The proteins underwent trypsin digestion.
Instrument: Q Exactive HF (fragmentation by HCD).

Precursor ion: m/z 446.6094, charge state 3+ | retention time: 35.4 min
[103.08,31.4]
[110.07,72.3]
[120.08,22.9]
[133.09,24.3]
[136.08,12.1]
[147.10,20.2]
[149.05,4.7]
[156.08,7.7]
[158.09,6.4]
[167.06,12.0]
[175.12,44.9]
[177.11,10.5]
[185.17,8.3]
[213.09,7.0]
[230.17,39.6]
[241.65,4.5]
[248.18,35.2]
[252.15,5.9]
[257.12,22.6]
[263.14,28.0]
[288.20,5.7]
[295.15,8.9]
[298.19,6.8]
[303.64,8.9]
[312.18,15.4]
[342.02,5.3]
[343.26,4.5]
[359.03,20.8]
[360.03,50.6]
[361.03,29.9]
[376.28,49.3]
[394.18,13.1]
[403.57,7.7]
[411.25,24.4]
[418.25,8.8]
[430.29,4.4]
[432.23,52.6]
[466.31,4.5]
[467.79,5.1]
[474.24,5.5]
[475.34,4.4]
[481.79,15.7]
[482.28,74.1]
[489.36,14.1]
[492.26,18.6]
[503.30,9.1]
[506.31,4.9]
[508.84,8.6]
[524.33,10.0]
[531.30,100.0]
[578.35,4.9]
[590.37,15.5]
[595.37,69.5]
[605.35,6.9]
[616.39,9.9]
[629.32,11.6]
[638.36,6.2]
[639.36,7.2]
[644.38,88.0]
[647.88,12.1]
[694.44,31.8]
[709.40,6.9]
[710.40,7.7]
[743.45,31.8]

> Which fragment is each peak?
175.12 y1; 312.18 y2; 411.25 y3; 482.28 y4; 241.65 y4^2; 595.37 y5; 298.19 y5^2; 694.44 y6; 432.23 b2; 531.30 b3; 644.38 b4; 743.45 b5; 158.09 y1-17; 295.15 y2-17; 578.35 y5-17; 503.30 a3; 110.07 imm. H; 230.17 tag ion

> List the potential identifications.
1) [+229.1629]-SDVIVLAVHR (very strong, 99%)

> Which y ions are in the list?
y1, y2, y3, y4, y5 and y6.

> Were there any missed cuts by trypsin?
No missed cleavages.